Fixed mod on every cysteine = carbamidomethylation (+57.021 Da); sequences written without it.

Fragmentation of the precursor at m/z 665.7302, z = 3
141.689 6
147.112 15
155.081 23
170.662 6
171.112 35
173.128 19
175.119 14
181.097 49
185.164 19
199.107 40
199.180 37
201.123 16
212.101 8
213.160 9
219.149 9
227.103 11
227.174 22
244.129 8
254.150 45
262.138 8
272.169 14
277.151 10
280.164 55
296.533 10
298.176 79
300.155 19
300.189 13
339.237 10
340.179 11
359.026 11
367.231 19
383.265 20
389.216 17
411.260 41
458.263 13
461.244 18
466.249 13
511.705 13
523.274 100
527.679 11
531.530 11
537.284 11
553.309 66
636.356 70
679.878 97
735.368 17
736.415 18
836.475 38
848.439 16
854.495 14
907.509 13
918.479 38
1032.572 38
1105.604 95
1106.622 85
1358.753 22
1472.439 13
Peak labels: y1 (175.12) | y2 (272.17) | y4 (466.25) | y5 (523.27) | y5^2+ (262.14) | y6 (636.36) | y8 (836.48) | y9 (907.51) | y11 (1105.60) | y11^2+ (553.31) | y14 (1358.75) | y14^2+ (679.88) | y15^2+ (736.42) | b2 (227.17) | a2 (199.18) | int PG (155.08) | int LG (171.11) | int TV-CO (173.13) | int PT-H2O (181.10) | int VL-CO (185.16) | int PT (199.11) | int TV (201.12) | int VL (213.16) | int PGV (254.15) | int PTV-H2O (280.16) | int PTV (298.18) | int VLPG (367.23) | int LPTV (411.26)
Peptide candidates:
1. LLPTVLPGVPTASLLGGHPR: 99%
Modifications: none; Chemical formula: C92H155N25O24; Monoisotopic mass: 1994.1677 Da; Source protein: Probable JmjC domain-containing histone demethylation protein 2C (JMJD1C, Q15652); Position in protein: 795-814; Order not shown by the fragments: P3-V5, P7-V9, P10-T11, S13-L14, G17-H18

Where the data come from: Biological source: Homo sapiens. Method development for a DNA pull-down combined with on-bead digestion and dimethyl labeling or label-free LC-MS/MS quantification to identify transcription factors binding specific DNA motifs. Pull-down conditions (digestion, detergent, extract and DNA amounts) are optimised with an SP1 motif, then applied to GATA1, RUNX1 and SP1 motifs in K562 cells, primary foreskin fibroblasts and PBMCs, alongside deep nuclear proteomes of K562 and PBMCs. The sample: strain: K562; treatment: none (nuclear proteome); extract: nuclear extract, FASP digest; method: label-free, SAX fractionation; fraction: SAX pH 5. Precursor fragmentation: HCD.